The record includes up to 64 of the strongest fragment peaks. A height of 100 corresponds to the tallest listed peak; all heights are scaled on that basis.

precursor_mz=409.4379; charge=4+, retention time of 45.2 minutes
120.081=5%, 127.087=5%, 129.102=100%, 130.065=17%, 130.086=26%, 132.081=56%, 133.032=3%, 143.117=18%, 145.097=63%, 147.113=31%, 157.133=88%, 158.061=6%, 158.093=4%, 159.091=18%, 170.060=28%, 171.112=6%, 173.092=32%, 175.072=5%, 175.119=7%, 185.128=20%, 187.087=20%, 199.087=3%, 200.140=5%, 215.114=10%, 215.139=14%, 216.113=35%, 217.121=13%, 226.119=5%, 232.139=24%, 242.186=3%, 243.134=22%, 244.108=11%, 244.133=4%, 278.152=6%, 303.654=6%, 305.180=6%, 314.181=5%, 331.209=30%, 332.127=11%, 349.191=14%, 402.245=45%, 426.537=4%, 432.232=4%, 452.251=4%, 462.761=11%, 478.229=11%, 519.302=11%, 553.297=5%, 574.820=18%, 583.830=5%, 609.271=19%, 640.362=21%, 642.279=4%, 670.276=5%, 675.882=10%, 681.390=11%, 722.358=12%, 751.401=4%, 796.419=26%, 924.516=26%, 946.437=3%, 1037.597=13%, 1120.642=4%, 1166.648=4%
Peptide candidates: {"GWDSDKSHLMEAMK": 0.99}
PTMs: none | Elemental formula: C69H107N19O23S2 | Theoretical neutral mass: 1633.7229 Da | Intensity explained: 27% | Bonds covered: 8 of 13 | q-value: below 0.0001 | Source protein: Type-2 restriction enzyme (SMU_506, Q8DVI2) | Observed mass: 1633.722 Da
Identified fragments:
mz,ion
147.11,y1
278.15,y2
349.19,y3
478.23,y4
609.27,y5
722.36,y6
946.44,y8
244.11,b2
129.10,y1-H2O
130.09,y1-NH3
216.11,a2
159.09,imm(W)

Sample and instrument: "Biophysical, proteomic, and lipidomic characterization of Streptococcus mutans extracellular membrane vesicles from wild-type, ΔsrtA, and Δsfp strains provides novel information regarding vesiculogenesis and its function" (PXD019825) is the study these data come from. The sample is from Streptococcus mutans serotype C. Sample conditions: material: cytoplasmic membrane; medium: Terleckyj defined medium; genotype: srtA deletion. The protease here was trypsin. The instrument in this experiment was Q Exactive HF.